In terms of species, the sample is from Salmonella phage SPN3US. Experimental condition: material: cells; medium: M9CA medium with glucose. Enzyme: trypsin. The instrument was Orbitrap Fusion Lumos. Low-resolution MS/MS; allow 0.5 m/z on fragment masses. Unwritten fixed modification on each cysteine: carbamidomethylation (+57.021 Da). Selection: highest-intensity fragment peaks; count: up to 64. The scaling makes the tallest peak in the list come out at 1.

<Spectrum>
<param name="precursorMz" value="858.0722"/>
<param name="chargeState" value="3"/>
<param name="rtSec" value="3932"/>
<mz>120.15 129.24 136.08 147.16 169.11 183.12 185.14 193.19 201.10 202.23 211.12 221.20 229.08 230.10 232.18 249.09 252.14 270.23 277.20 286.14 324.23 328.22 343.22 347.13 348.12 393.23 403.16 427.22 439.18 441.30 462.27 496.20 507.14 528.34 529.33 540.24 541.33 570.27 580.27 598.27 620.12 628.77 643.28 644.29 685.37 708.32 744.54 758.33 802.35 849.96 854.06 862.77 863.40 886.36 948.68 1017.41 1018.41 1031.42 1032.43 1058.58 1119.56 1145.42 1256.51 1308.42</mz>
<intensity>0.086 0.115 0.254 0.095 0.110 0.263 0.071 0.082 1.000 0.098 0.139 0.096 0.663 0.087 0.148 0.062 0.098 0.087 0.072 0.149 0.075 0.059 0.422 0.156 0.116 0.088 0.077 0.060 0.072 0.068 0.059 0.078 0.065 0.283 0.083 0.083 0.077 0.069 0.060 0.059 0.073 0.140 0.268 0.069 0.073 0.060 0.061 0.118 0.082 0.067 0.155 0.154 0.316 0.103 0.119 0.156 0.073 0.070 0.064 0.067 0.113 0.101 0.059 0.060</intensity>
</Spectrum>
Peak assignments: 201.10 = a2, 229.08 = b2, 343.22 = y3, 863.40 = y15^2, 528.34 = y5, 643.28 = y6, 136.08 = imm. Y, 1017.41 = y9, 854.06 = y15-18^2, 211.12 = b2-18, 948.68 = y17^2, 758.33 = y7, 886.36 = y8, 1145.42 = y10, 147.16 = y1, 120.15 = imm. F, 529.33 = y5 isotope, 496.20 = b5-18, 1018.41 = y9 isotope, 439.18 = b4-18, 644.29 = y6 isotope, 1058.58 = y19^2, 1308.42 = y11
Likeliest peptide: EVIDGYGNPATFYQMQDN(+0.98)GKPVK (high)
PTMs: deamidation on N18
Monoisotopic mass: 2571.1952 Da